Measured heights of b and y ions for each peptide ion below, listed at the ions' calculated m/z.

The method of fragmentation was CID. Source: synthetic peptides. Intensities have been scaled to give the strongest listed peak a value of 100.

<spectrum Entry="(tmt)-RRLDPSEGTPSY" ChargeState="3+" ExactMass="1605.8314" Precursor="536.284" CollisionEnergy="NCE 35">
<masses>386.271 713.386 621.344 366.166 837.362 770.483 542.372 182.081 524.235 269.113 271.690 467.214 570.820 477.788</masses>
<heights>100 48 41 22 21 8 7 6 4 3 3 2 2 1</heights>
<label>"b1" "b11^2" "b9^2" "y3" "y8" "b4" "b2" "y1" "y5" "y2" "b2^2" "y4" "b8^2" "b6^2"</label>
</spectrum>

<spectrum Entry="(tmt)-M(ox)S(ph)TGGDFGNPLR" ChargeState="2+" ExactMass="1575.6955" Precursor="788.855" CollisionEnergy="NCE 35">
<masses>703.389 874.322 1033.506 875.437 932.458 759.295 1200.505 385.256 1192.454 377.206 702.273 544.204 556.320 600.756 1402.591 499.299 1021.390 818.416 288.203 645.252 1078.411 1289.507</masses>
<heights>100 40 35 17 14 12 12 11 11 9 9 8 8 8 5 4 4 3 2 2 2 2</heights>
<label>"y6" "b6" "y10" "y8" "y9" "b5" "y11" "y3" "b9" "b1" "b4" "b2" "y5" "y11^2" "b11" "y4" "b7" "y7" "y2" "b3" "b8" "b10"</label>
</spectrum>

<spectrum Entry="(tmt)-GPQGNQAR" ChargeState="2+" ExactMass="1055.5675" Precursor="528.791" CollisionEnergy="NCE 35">
<masses>512.303 882.463 770.390 811.426 287.192 683.367 175.119 545.279 569.324 246.156 385.699 488.258 374.215 673.338 384.244</masses>
<heights>100 88 75 55 39 35 26 22 22 10 7 7 6 6 5</heights>
<label>"b3" "b7" "y7" "b6" "b1" "b5" "y1" "y5" "b4" "y2" "y7^2" "y4" "y3" "y6" "b2"</label>
</spectrum>

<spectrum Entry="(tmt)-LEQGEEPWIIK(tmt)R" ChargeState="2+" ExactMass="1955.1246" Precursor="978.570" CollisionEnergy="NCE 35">
<masses>1041.677 915.462 786.419 891.514 1170.720 472.297 1356.784 600.355 1782.020 1613.885 758.545 1311.678 645.461 1484.842 1424.762 532.377 343.254 742.925 807.446 1198.594 657.377 944.624 521.342 585.863 1299.762 678.896 1012.515</masses>
<heights>100 94 40 37 32 31 24 22 22 18 17 17 16 14 13 12 11 10 10 10 9 8 7 5 5 3 3</heights>
<label>"y6" "b6" "b5" "b11^2" "y7" "b2" "y9" "b3" "b11" "y11" "y4" "b9" "y3" "y10" "b10" "y2" "b1" "y10^2" "y11^2" "b8" "b4" "y5" "y6^2" "y7^2" "y8" "y9^2" "b7"</label>
</spectrum>

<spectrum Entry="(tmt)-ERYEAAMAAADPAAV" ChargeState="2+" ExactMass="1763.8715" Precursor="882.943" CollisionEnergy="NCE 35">
<masses>704.840 824.404 788.885 1408.673 611.808 647.327 576.289 753.366 678.377 1080.535 1151.572 1293.646 357.213 807.420 1222.609 540.771 614.314 816.392 949.494 958.466</masses>
<heights>100 21 20 11 5 5 4 4 3 3 3 3 2 2 2 1 1 1 1 1</heights>
<label>"b11^2" "b14^2" "b13^2" "b11" "b9^2" "b10^2" "b8^2" "b12^2" "b3" "b7" "b8" "b10" "y4" "b4" "b9" "b7^2" "y7" "y9" "b6" "y11"</label>
</spectrum>

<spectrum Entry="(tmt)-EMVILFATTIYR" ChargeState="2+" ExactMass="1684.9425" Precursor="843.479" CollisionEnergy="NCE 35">
<masses>815.490 1097.635 589.322 702.406 490.253 984.551 871.467 359.213 1196.704 1327.744 962.558 724.399 1033.595 552.314 653.362 1134.643 1511.838 338.182 451.266 549.321 598.856 664.376</masses>
<heights>100 70 67 67 66 60 49 40 37 37 29 26 19 11 10 10 4 3 3 3 2 2</heights>
<label>"b5" "y9" "b3" "b4" "b2" "y8" "y7" "b1" "y10" "y11" "b6" "y6" "b7" "y4" "y5" "b8" "b11" "y2" "y3" "y9^2" "y10^2" "y11^2"</label>
</spectrum>

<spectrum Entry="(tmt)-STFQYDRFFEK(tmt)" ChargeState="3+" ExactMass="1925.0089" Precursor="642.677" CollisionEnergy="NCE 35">
<masses>478.282 971.467 564.288 799.455 775.878 376.276 693.377 652.387 505.318 805.414 565.318 754.890 856.440 418.250 617.327 711.356 317.202 955.556 535.795 681.356 400.231 188.642 326.697 1127.568</masses>
<heights>100 65 47 47 45 35 34 33 31 24 22 14 13 12 8 8 5 5 3 3 2 1 1 1</heights>
<label>"y5^2" "b6" "b7^2" "y4" "b10^2" "y1" "b4" "y3" "y2" "y10^2" "b3" "y9^2" "b5" "b2" "y7^2" "b9^2" "b1" "y5" "y6^2" "y8^2" "y4^2" "y1^2" "y3^2" "b7"</label>
</spectrum>

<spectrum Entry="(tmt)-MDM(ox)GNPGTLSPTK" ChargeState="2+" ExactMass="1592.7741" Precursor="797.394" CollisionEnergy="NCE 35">
<masses>345.213 1162.543 1249.575 432.245 1049.459 545.329 1346.628 703.398 1118.551 971.516 559.779 1233.578 248.160 486.261 361.211 457.751 891.390 623.273 680.294 800.451 948.412 323.692 352.203 646.377 476.238 914.494 1447.676</masses>
<heights>100 83 81 69 57 32 22 18 15 10 7 6 5 5 4 4 4 3 3 3 3 2 2 2 1 1 1</heights>
<label>"y3" "b9" "b10" "y4" "b8" "y5" "b11" "y7" "y11" "y10" "y11^2" "y12" "y2" "y10^2" "b1" "y9^2" "b6" "b3" "b4" "y8" "b7" "y6^2" "y7^2" "y6" "b2" "y9" "b12"</label>
</spectrum>

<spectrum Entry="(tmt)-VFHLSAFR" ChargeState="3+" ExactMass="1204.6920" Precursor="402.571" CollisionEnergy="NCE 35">
<masses>480.257 307.187 476.307 613.366 593.341 363.729 393.224 297.174 175.119 329.239 365.703 407.245 322.187 442.763 516.297 439.238</masses>
<heights>100 82 51 45 43 29 15 5 4 4 4 4 3 3 2 1</heights>
<label>"y4" "b3^2" "b2" "b3" "y5" "b4^2" "y3" "y5^2" "y1" "b1" "y6^2" "b5^2" "y2" "b6^2" "b7^2" "y7^2"</label>
</spectrum>

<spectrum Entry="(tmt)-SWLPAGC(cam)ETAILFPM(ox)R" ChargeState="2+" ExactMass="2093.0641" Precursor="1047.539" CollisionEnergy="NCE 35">
<masses>616.366 1478.713 1415.719 503.282 1528.803 1675.872</masses>
<heights>100 75 62 50 25 25</heights>
<label>"b3" "y13" "b11" "b2" "b12" "b13"</label>
</spectrum>

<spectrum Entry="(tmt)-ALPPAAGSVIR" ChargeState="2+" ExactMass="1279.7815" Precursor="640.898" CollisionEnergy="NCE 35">
<masses>867.505 414.291 301.207 980.589 770.452 434.256 608.397 993.593 679.434 1106.677 602.362 750.471 894.525 387.271 511.344 531.325 673.399 807.493 474.303</masses>
<heights>100 45 37 15 8 5 5 5 4 4 3 3 3 2 2 2 2 2 1</heights>
<label>"y9" "b2" "b1" "y10" "y8" "y9^2" "b4" "b9" "b5" "b10" "y6" "b6" "b8" "y3" "b3" "y5" "y7" "b7" "y4"</label>
</spectrum>